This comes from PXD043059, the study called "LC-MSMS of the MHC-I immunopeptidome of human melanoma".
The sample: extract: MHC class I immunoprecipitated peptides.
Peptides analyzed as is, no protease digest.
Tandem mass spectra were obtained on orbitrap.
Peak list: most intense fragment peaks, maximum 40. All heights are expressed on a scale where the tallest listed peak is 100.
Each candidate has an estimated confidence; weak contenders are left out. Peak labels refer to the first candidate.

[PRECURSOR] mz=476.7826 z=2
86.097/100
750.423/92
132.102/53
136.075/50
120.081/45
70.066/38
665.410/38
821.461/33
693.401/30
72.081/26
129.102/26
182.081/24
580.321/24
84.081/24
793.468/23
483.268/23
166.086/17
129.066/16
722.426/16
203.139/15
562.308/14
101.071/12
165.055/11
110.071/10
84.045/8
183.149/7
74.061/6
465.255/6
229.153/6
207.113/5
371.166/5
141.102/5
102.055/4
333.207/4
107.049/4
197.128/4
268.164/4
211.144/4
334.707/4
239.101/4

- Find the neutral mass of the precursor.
  951.551 Da, i.e. (m/z − 1.00728) × 2.

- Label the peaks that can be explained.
  immonium L/I at 86.097, b8 at 750.423, y1 at 132.102, immonium P at 70.066, a7 at 665.410, b9 at 821.461, b7 at 693.401, b6 at 580.321, a9 at 793.468, b5 at 483.268, int(AG) at 129.066, a8 at 722.426, y2 at 203.139, b6-H2O at 562.308, int(AG-CO) at 101.071, int(PI-CO) at 183.149, immonium T at 74.061, b5-H2O at 465.255, int(PIG) at 268.164, int(PI) at 211.144

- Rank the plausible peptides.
  1) RPAGTPIGAL, confident

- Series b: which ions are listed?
  b5, b6, b7, b8 and b9.